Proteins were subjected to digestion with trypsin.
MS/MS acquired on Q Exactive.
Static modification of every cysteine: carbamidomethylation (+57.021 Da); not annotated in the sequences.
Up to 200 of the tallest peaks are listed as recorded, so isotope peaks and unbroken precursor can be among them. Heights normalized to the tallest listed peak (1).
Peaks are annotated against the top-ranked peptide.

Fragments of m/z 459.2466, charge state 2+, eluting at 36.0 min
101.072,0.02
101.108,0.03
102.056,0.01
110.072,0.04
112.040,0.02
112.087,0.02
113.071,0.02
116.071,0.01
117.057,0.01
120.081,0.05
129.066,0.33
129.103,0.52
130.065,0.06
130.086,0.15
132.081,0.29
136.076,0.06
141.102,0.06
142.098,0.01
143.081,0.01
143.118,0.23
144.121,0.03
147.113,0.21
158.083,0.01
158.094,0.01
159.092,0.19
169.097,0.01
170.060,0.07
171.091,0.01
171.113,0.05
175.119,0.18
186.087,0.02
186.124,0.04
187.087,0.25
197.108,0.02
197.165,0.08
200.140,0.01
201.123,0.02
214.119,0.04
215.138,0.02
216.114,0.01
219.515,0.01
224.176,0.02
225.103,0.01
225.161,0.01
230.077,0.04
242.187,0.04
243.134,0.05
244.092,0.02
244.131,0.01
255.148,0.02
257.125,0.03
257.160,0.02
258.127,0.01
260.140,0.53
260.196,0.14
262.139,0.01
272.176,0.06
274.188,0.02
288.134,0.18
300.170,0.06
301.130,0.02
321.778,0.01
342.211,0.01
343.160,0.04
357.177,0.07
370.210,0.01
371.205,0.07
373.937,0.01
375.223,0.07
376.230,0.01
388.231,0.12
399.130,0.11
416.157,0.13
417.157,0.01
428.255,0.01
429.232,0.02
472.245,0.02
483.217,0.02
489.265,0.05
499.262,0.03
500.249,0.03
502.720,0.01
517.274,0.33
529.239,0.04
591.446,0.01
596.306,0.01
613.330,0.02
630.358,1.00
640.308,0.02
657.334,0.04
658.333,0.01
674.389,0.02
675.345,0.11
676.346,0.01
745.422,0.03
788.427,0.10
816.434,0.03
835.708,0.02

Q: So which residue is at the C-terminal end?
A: R, that is, arginine.

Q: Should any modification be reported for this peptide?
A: Nope.

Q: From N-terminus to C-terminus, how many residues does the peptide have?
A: 7 residues long.

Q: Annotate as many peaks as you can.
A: y1 = 175.12, y2 = 274.19, y3 = 388.23, y4 = 517.27, y5 = 630.36, y6 = 816.43, b2 = 288.13, y1-NH3 = 158.09, y2-NH3 = 257.16, y3-NH3 = 371.21, y4-H2O = 499.26, y4-NH3 = 500.25, y5-NH3 = 613.33, a2 = 260.14, internal ENV = 343.16, internal IEN = 357.18, imm(E) = 102.06, imm(R-NH3) = 112.09, imm(W) = 159.09

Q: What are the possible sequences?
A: TWIENVR
How sure: confident
Likely interfering peptide: KLWNDLK/2 at m/z 458.77, with y1 = 147.11, b2 = 242.19, y2 = 260.20, y3 = 375.22, y4 = 489.27, b5 = 657.33, y5 = 675.35, y6 = 788.43